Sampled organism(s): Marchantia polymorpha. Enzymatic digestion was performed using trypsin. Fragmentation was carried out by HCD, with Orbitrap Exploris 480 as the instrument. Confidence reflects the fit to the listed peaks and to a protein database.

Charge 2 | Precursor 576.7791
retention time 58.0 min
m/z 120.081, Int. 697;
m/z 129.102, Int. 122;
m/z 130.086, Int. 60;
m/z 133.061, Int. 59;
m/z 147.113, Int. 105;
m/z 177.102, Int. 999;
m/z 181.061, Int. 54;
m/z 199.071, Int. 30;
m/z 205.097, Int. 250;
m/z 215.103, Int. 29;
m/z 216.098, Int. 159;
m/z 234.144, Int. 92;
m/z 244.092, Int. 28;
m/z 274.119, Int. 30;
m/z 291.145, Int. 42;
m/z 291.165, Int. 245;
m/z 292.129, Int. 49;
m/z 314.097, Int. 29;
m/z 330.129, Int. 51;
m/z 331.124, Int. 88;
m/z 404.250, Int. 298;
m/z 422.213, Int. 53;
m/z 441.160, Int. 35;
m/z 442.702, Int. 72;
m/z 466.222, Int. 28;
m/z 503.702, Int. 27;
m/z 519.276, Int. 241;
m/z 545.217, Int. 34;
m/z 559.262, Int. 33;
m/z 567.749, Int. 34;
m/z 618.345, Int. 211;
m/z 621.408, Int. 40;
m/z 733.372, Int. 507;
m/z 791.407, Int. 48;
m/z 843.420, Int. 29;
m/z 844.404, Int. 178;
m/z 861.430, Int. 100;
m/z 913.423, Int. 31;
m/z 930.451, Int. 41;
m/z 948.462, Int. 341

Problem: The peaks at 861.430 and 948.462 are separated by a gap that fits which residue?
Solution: The distance between the peaks is 87.032, which fits the residue mass of serine (S), 87.032.

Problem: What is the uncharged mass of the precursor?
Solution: Computed: 1151.544 Da. Method: (m/z − 1.00728) × 2.

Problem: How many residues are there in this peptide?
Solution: A total of 11 residues.

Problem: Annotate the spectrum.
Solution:
120.08	Imm-F
129.10	y1-H2O
130.09	y1-NH3
147.11	y1
177.10	a2
205.10	b2
215.10	DV internal
216.10	SQ internal
234.14	y2
244.09	QD internal
274.12	b3-H2O
291.17	y3
292.13	b3
330.13	DVD internal
331.12	SQD internal
404.25	y4
422.21	y8-H2O++
466.22	y9-NH3++
519.28	y5
618.35	y6
733.37	y7
843.42	y8-H2O
844.40	y8-NH3
861.43	y8
930.45	y9-H2O
948.46	y9

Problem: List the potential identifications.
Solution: GFSQDVDLGSK - high, 99%

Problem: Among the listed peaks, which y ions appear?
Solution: y1, y2, y3, y4, y5, y6, y7, y8 and y9.

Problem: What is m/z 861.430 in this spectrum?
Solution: m/z 861.430 is labelled y8, which refers to the last 8 residues (QDVDLGSK), charge 1+.